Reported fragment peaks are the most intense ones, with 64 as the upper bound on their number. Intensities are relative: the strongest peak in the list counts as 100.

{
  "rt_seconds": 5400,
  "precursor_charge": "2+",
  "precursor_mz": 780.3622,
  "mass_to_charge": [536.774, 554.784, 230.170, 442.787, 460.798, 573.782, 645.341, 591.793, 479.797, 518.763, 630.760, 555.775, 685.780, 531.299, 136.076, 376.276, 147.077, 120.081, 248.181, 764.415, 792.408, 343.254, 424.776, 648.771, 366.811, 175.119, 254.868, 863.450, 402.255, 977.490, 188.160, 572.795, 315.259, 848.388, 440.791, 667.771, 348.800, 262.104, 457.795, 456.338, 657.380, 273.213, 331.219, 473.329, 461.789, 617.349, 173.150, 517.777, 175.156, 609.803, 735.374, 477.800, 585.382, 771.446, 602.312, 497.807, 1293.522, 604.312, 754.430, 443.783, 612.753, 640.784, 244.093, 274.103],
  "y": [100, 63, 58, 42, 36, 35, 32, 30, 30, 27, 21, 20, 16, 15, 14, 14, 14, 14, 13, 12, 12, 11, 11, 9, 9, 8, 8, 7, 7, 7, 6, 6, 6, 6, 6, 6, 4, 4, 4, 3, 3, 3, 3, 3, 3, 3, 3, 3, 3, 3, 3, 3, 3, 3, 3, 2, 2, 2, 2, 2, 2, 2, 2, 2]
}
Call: [TMT6plex]-TAENFANYTGDQ, confident
Mods: a TMT 6/10/11-plex tag on the N-terminus | Mass error: -0.3 ppm | Bond coverage: 9 of 11 | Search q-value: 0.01
Ion assignments: 120.081: Imm-F; 136.076: Imm-Y; 147.077: y1; 230.170: tag ion; 244.093: y2-H2O; 262.104: y2; 331.219: b1; 402.255: b2; 531.299: b3; 617.349: a4; 645.341: b4; 764.415: a5; 792.408: b5; 863.450: b6; 977.490: b7

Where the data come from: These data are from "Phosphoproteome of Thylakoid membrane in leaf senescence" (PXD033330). Taxon: Arabidopsis thaliana. The sample: material: leaf thylakoid membrane; extract: phosphopeptides (Fe3+-NTA IMAC enrichment); fraction: 03. For digestion, trypsin was used. The mass spectrometer used for acquisition was Q Exactive.